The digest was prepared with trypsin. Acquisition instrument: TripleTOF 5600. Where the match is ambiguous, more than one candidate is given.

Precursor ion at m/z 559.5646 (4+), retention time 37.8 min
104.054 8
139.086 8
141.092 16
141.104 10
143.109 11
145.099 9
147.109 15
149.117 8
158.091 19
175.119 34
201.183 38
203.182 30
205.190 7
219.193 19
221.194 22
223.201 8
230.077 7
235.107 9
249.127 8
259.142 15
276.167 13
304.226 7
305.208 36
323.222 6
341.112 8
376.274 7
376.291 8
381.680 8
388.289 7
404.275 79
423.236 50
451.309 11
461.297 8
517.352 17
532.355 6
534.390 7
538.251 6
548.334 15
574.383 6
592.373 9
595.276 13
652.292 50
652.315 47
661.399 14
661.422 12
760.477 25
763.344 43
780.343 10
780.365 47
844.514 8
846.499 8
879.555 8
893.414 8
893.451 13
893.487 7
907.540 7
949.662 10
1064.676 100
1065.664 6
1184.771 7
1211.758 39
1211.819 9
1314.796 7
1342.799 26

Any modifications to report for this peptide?
Yes, modified as follows: an iTRAQ 8-plex tag on the N-terminus and an iTRAQ 8-plex tag on K3.

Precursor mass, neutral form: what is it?
The expression (m/z − 1.00728) × 4 evaluates to 2234.229 Da.

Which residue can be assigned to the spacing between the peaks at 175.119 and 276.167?
Here the gap is 101.048, a match for threonine (T) with its residue mass of 101.048.

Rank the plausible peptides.
(+304.21)-VIK(+304.21)DFMIQGGDFTR (high)

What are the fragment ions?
{"104.054": "imm(M)", "158.091": "y_1-17", "175.119": "y_1", "230.077": "int(GGD)", "259.142": "y_2-17", "276.167": "y_2", "376.291": "a_1", "381.680": "y_7-18(2+)", "404.275": "b_1", "423.236": "y_3", "548.334": "int(K(+304.21)D)", "595.276": "y_5", "652.315": "y_6", "661.422": "int(IK(+304.21)D)", "763.344": "y_7-17", "780.365": "y_7", "893.451": "y_8", "949.662": "b_3", "1064.676": "b_4", "1211.758": "b_5", "1342.799": "b_6"}

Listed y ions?
y1, y2, y3, y5, y6, y7 and y8.